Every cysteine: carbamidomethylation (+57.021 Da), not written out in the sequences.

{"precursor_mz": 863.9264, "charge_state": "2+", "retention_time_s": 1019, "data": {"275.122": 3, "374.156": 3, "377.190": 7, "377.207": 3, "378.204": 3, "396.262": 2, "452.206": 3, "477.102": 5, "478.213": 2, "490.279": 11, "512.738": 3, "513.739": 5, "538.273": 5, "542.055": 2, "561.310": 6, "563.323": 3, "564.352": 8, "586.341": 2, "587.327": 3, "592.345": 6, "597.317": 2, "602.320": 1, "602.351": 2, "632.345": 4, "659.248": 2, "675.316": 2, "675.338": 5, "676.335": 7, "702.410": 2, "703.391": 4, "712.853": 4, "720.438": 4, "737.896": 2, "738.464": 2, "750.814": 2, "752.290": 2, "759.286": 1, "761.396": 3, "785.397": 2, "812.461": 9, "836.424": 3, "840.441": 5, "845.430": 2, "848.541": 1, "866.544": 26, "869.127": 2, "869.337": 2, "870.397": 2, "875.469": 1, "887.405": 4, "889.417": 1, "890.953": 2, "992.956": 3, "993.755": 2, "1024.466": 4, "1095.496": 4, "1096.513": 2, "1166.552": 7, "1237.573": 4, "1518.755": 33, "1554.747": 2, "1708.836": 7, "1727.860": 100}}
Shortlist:
- AHPAIAAAHPDHHPER - 99%
Calculated monoisotopic mass: 1725.8448 Da
Precursor mass error: -3.8 ppm
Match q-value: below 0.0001
Organism: Caulobacter vibrioides
Peak labels:
b4: 377.190
b5: 490.279
y8^2: 512.738
y4: 538.273
b6: 561.310
b7: 632.345
y5: 675.338
b8: 703.391
b9: 840.441
y7-NH3: 870.397
y7: 887.405
y8: 1024.466
y9: 1095.496
y10: 1166.552
y11: 1237.573
y14: 1518.755

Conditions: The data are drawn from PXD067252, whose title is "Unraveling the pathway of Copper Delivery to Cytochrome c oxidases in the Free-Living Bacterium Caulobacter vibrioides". Organism(s): Caulobacter vibrioides NA1000. Recorded for this sample: strain: NA1000; material: whole cells. The proteins underwent trypsin digestion. Analysis was carried out on timsTOF Pro.